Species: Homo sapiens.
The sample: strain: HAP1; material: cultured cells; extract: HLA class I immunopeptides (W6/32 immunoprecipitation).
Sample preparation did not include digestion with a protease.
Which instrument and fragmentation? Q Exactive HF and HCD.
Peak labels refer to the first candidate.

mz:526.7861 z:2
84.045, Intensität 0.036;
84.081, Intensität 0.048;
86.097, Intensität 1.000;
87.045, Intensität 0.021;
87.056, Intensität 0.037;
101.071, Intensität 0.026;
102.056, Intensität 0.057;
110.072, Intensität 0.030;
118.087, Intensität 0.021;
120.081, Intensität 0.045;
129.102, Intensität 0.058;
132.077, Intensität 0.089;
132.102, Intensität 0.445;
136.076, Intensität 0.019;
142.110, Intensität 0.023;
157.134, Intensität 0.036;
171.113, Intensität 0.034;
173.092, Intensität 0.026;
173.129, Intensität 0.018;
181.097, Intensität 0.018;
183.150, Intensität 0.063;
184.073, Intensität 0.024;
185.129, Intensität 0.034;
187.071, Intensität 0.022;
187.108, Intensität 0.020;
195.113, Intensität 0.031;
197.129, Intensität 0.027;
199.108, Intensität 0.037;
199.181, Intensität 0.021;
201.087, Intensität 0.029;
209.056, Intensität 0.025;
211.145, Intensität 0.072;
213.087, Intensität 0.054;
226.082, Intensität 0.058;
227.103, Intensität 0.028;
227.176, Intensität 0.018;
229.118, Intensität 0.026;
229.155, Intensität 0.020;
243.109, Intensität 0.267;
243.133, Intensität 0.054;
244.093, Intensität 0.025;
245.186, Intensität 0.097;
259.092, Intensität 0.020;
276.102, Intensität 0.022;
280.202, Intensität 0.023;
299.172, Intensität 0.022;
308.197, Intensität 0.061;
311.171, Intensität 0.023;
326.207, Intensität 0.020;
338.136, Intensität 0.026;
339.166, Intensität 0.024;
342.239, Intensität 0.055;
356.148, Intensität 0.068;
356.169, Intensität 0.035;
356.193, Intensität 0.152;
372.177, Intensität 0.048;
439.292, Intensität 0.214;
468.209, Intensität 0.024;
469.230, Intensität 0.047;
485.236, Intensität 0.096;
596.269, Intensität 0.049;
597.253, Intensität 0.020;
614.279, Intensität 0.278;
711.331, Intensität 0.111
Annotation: 132.102 is y1, 245.186 is y2, 342.239 is y3, 439.292 is y4, 243.109 is b2, 356.193 is b3, 485.236 is b4, 614.279 is b5, 711.331 is b6, 227.176 is y2-H2O, 226.082 is b2-NH3, 339.166 is b3-NH3, 468.209 is b4-NH3, 596.269 is b5-H2O, 597.253 is b5-NH3, 87.056 is a1, 183.150 is int PL-CO, 195.113 is int PP, 199.108 is int EP-CO, 211.145 is int PL, 227.103 is int EP, 243.133 is int LE, 259.092 is int EE, 308.197 is int PPL, 338.136 is int EEP-H2O, 356.148 is int EEP, 372.177 is int LEE, 469.230 is int LEEP, 84.045 is imm. E-H2O, 86.097 is imm. L/I, 101.071 is imm. Q, 102.056 is imm. E
Top candidate: NQLEEPPLI (99%)
Calculated monoisotopic mass: 1051.5550 Da
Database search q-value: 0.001
Protein: Huntingtin-interacting protein 1 (HIP1, O00291)
Residues: 640-648